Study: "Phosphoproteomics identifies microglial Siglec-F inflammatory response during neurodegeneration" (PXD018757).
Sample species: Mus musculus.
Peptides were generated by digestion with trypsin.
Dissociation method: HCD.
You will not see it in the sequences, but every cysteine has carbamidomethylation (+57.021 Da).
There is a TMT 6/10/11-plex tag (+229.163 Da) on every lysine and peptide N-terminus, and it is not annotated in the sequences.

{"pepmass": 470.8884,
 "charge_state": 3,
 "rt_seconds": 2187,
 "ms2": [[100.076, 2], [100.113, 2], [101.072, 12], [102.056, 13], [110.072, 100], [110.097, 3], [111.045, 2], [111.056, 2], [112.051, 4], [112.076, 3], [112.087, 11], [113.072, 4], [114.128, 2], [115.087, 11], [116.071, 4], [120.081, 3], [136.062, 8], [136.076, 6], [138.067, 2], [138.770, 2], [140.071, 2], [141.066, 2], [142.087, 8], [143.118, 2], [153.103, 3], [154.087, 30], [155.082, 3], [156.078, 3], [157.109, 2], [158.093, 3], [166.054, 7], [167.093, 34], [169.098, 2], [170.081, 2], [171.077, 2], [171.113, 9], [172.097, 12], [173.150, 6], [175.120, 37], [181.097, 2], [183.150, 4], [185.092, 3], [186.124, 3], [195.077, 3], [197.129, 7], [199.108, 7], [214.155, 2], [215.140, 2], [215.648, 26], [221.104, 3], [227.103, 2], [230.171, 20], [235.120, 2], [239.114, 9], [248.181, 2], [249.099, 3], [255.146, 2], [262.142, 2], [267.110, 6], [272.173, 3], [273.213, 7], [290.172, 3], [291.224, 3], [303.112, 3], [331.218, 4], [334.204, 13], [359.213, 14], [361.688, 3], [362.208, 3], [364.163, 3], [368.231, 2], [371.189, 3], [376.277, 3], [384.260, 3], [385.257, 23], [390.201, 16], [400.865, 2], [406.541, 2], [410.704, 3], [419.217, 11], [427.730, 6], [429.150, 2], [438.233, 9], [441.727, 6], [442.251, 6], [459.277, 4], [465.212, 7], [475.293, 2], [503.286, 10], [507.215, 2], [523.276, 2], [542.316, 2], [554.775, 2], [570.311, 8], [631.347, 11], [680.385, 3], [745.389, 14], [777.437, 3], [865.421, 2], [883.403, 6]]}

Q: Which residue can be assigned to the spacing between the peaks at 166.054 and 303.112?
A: The peaks are 137.058 apart, matching histidine (H) with residue mass 137.059.

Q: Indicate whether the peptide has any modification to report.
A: Yes (oxidation on M9).

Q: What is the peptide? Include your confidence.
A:
#1 CLQNHPEHM[+15.9949] (firm, 99%)

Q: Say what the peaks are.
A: 110.072 [imm. H] | 230.171 [tag ion] | 390.201 [b1] | 745.389 [b4] | 102.056 [imm. E] | 101.072 [imm. Q] | 631.347 [b3] | 503.286 [b2] | 239.114 [y2-CH4SO] | 465.212 [prec-NH3^3] | 166.054 [y1] | 441.727 [b5^2] | 362.208 [a1] | 303.112 [y2] | 364.163 [internal-HPE] | 475.293 [a2] | 865.421 [b5-NH3] | 554.775 [b7^2]

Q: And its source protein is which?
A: Glycerol-3-phosphate dehydrogenase [NAD(+)], cytoplasmic (Gpd1, P13707), residues 341 to 349.

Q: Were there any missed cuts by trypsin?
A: No, none.

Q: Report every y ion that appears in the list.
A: y1 and y2.

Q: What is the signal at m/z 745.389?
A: The peak at m/z 745.389 is b4: the first 4 residues (CLQN), charge 1+.